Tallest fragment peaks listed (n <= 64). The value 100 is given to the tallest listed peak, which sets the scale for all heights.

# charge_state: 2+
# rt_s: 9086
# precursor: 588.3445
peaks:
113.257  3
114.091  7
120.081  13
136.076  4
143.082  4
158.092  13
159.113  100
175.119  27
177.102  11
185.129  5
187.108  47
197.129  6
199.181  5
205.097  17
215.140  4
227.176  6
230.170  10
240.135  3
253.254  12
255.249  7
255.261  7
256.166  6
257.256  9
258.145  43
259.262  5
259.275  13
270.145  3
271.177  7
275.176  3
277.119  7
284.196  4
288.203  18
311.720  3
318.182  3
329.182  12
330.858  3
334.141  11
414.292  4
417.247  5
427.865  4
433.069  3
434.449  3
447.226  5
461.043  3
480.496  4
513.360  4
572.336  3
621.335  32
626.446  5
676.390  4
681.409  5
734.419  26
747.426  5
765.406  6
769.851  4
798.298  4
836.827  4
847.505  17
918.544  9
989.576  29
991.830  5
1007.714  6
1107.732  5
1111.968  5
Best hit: SVAALLGFELR
Reliability: 99%
Monoisotopic mass: 1174.6710 Da; Mass error: +2.9 ppm; Explained intensity: 72%; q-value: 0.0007; Protein match: Nucleolin (MGAL_10B010794, A0A8B6CDF0); Protein positions: 155-165; Species: Mytilus galloprovincialis
Fragment ions:
159.113 a(2)
187.108 b(2)
258.145 b(3)
621.335 y(5)
989.576 y(9)
175.119 y(1)
734.419 y(6)
288.203 y(2)
847.505 y(7)
205.097 int GF
158.092 y(1)-NH3
120.081 immonium F
329.182 b(4)
177.102 int GF-CO
334.141 int GFE
918.544 y(8)
277.119 int FE
271.177 y(2)-NH3
227.176 int LL
256.166 int AAL
447.226 int LGFE
199.181 int LL-CO
417.247 y(3)
185.129 int AL
143.082 int AA
284.196 int LLG
318.182 int LGF
240.135 b(3)-H2O

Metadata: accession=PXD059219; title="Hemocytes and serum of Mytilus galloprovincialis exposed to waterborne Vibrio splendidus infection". Species of origin: Mytilus galloprovincialis. The sample: run type: fraction series; material: hemocytes; tmt mix: 5 control and 5 Vibrio splendidus infected pools; fraction: high pH fraction 6. Proteins were subjected to digestion with trypsin. Data acquired on LTQ Orbitrap Elite.